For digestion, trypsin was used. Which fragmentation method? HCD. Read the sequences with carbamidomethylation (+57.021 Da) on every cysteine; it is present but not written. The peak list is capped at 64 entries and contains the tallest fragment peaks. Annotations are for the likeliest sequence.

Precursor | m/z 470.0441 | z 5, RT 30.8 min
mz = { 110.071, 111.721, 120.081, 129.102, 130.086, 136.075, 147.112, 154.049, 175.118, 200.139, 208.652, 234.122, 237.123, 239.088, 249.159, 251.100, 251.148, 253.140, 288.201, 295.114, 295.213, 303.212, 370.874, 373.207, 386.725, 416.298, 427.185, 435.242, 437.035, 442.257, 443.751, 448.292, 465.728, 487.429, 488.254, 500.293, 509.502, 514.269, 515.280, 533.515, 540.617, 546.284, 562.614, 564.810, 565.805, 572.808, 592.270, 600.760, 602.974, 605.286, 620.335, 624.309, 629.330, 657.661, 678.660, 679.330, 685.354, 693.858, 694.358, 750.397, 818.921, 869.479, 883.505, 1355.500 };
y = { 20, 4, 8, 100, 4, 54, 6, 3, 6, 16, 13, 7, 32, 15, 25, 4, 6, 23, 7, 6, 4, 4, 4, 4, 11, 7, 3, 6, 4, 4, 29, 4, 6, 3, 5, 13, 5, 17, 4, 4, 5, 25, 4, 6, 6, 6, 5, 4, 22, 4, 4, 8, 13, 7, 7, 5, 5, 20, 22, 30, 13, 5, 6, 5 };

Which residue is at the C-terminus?
R (arginine).

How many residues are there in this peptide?
Its length is 19 residues.

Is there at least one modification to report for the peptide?
Yes, report oxidation on M6.

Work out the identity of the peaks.
175.118  y1
488.254  y4
386.725  y6^2
443.751  y7^2
500.293  y8^2
564.810  y9^2
629.330  y10^2
693.858  y11^2
750.397  y12^2
818.921  y13^2
546.284  y13^3
624.309  y15^3
678.660  y16^3
200.139  b2
869.479  y7-NH3
435.242  y7-NH3^2
620.335  y10-H2O^2
295.213  b3-H2O
251.100  YS internal
251.148  HL internal
110.071  Imm-H
136.075  Imm-Y
694.358  y11^2 13C

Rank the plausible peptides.
AKLYSM(+15.99)HLEEEINKRQNAR
Match confidence: 99%